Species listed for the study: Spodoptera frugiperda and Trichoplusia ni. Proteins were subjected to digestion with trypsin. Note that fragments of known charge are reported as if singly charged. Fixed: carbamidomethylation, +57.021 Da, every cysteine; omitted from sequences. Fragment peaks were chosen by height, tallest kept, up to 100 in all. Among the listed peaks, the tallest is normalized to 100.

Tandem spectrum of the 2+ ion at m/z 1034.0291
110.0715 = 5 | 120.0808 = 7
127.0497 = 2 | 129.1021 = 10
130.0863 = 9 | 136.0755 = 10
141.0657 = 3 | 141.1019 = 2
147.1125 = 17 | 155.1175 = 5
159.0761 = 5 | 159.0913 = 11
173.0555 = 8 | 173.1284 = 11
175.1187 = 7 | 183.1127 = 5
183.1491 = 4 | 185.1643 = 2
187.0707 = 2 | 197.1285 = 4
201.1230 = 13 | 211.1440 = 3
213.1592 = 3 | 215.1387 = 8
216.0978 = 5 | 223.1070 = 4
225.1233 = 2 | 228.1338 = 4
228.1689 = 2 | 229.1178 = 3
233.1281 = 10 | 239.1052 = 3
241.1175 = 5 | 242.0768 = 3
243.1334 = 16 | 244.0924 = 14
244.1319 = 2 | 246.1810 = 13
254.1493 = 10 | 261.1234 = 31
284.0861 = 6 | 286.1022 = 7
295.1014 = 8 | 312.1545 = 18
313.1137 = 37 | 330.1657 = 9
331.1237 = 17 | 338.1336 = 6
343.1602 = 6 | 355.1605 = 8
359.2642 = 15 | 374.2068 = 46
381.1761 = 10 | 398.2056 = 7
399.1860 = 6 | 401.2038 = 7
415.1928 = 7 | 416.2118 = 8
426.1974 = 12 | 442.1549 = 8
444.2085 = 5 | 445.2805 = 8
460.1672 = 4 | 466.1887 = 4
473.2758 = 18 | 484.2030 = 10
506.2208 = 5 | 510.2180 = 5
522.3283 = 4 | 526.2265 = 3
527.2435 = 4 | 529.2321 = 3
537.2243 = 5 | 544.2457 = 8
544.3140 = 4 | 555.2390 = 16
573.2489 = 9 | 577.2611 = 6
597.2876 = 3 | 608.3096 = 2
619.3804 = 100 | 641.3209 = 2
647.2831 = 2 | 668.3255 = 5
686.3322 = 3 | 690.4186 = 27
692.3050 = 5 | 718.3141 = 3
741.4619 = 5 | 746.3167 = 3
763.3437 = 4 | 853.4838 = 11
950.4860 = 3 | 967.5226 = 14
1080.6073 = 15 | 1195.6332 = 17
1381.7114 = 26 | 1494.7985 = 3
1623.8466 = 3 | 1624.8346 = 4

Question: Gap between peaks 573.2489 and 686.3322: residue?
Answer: They sit 113.0833 apart, and that matches leucine or isoleucine (L/I) (residue mass 113.0841).

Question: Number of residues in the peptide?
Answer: Residues: 18.

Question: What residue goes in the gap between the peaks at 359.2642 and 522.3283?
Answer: The residue mass of tyrosine (Y) is 163.0633, which matches the gap of 163.0641.

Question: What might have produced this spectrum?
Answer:
1. GDASIEIWDLNYAPYLVK, probability 0.99

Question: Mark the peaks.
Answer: 129.1021 is y(1)-H2O | 130.0863 is y(1)-NH3 | 136.0755 is imm(Y) | 141.0657 is int. AS-H2O | 147.1125 is y(1) | 159.0761 is int. AS | 159.0913 is imm(W) | 173.0555 is b(2) | 173.1284 is int. SI-CO | 183.1127 is int. SI-H2O | 185.1643 is int. LV-CO | 187.0707 is int. DA | 201.1230 is int. SI | 213.1592 is int. LV | 215.1387 is int. IE-CO | 216.0978 is a(3) | 225.1233 is int. IE-H2O | 228.1338 is int. LN | 228.1689 is y(2)-H2O | 229.1178 is int. DL | 233.1281 is int. PY-CO | 243.1334 is int. IE | 244.0924 is b(3) | 246.1810 is y(2) | 261.1234 is int. PY | 312.1545 is int. SIE-H2O | 313.1137 is b(4)-H2O | 330.1657 is int. SIE | 331.1237 is b(4) | 343.1602 is int. DLN | 359.2642 is y(3) | 374.2068 is int. PYL | 401.2038 is int. ASIE | 416.2118 is a(5) | 426.1974 is b(5)-H2O | 444.2085 is b(5) | 473.2758 is int. PYLV | 506.2208 is int. DLNY | 522.3283 is y(4) | 555.2390 is b(6)-H2O | 573.2489 is b(6) | 619.3804 is y(5) | 668.3255 is b(7)-H2O | 686.3322 is b(7) | 690.4186 is y(6) | 853.4838 is y(7) | 967.5226 is y(8) | 1080.6073 is y(9) | 1195.6332 is y(10) | 1381.7114 is y(11) | 1494.7985 is y(12) | 1623.8466 is y(13)

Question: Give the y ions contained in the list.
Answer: y1, y2, y3, y4, y5, y6, y7, y8, y9, y10, y11, y12 and y13.

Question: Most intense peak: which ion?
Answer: The peak at m/z 619.3804 is the ion y(5), which here means the last 5 residues (PYLVK), charge 1+.

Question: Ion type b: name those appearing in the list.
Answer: b2, b3, b4, b5, b6 and b7.

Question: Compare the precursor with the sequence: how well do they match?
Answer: The calculated m/z is 1034.0253, so the error is +3.7 ppm.